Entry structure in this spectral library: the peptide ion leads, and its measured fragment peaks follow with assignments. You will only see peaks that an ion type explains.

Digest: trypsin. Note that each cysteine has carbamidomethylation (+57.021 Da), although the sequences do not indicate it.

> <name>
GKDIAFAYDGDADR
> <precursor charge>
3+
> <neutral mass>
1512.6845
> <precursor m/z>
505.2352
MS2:
120.081:37 "imm(F)"
136.076:100 "imm(Y)"
158.092:14 "y1-NH3"
173.056:4 "int. DG"
175.119:40 "y1"
186.124:3 "b2"
191.118:9 "int. AF-CO"
219.112:12 "int. AF"
251.102:5 "int. YD-CO"
279.097:13 "int. YD"
290.146:6 "y2"
300.155:10 "int. DIA"
301.150:14 "b3"
344.156:3 "y3-NH3"
361.183:37 "y3"
457.273:4 "a5"
476.208:11 "y4"
485.271:10 "b5"
533.230:66 "y5"
630.248:4 "y6-H2O"
632.341:9 "b6"
648.257:71 "y6"
703.373:13 "b7"
793.306:3 "y7-H2O"
811.320:25 "y7"
//
Probability: 99%

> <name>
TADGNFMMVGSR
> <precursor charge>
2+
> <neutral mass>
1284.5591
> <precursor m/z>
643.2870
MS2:
120.081:9 "imm(F)"
145.097:97 "a2"
155.081:2 "b2-H2O"
158.092:2 "y1-NH3"
172.071:2 "int. GN"
173.055:4 "int. DG"
173.092:50 "b2"
175.119:16 "y1"
187.071:2 "int. AD"
244.092:2 "int. ADG"
251.121:2 "int. FM-CO"
262.150:5 "y2"
270.108:7 "b3-H2O"
279.115:4 "int. FM"
287.098:11 "int. DGN"
288.119:16 "b3"
302.144:5 "y3-NH3"
319.139:4 "int. GNF"
319.172:43 "y3"
327.129:5 "b4-H2O"
345.140:4 "b4"
401.213:2 "y4-NH3"
418.240:37 "y4"
434.165:2 "int. DGNF"
441.172:4 "b5-H2O"
442.155:19 "b5-NH3"
459.183:4 "b5"
532.253:4 "y5-NH3"
549.280:68 "y5"
588.237:6 "b6-H2O"
589.226:5 "b6-NH3"
606.251:2 "b6"
680.320:99 "y6"
827.388:71 "y7"
924.407:2 "y8-NH3"
941.430:23 "y8"
981.423:6 "y9-NH3"
998.452:56 "y9"
1095.467:5 "y10-H2O"
1096.456:14 "y10-NH3"
1113.479:100 "y10"
1184.512:6 "y11"
//
Probability: 99%